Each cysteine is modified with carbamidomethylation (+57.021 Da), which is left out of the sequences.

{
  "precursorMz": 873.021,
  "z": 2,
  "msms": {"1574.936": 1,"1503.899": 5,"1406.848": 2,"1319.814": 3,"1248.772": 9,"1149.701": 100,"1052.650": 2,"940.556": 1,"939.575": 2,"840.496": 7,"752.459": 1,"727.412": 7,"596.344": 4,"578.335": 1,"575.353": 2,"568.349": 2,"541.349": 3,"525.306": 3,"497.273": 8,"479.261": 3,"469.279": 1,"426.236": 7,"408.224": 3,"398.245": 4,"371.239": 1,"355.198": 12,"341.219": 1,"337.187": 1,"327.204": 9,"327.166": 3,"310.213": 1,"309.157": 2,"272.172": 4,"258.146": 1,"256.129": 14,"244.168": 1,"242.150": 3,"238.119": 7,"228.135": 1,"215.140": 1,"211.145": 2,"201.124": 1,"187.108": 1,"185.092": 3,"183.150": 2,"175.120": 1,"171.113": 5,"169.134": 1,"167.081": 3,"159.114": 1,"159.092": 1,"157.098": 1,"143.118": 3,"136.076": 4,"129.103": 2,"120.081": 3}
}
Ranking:
  AVAPSAVPLVLGEGLVPR: high
Molecular formula: C80H137N21O22 | Theoretical neutral mass: 1744.0247 Da | Bonds covered: 14 of 17 | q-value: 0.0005 | Stretches of unproven order: A1-V2, G12-E13, G14-L15
Identified fragments:
143.118 a2
157.098 internal PS-CO
167.081 internal PS-H2O
171.113 b2
175.120 y1
183.150 internal PL-CO
185.092 internal PS
211.145 internal PL
238.119 internal APS-H2O
242.150 b3
256.129 internal APS
258.146 internal SAV
272.172 y2
310.213 internal VPL
327.166 internal APSA
355.198 internal VAPS
371.239 y3
408.224 b5-H2O
426.236 b5
469.279 a6
479.261 b6-H2O
497.273 b6
541.349 y5
568.349 a7
575.353 y11^2
578.335 b7-H2O
596.344 b7
727.412 y7
752.459 y15^2
840.496 y8
939.575 y9
1052.650 y10
1149.701 y11
1248.772 y12
1319.814 y13
1406.848 y14
1503.899 y15
1574.936 y16

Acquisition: Species: Sordaria macrospora. Conditions of this sample: material: mycelium; medium: biomalt maize medium (BMM), liquid; time: 3 days growth; extract: anti-TagRFP-T pulldown, in-gel tryptic digest. Proteolysis: trypsin. The instrument used was Q Exactive HF. These are deconvoluted peaks, so an ion of higher charge, the precursor included, can appear at its 1+ m/z.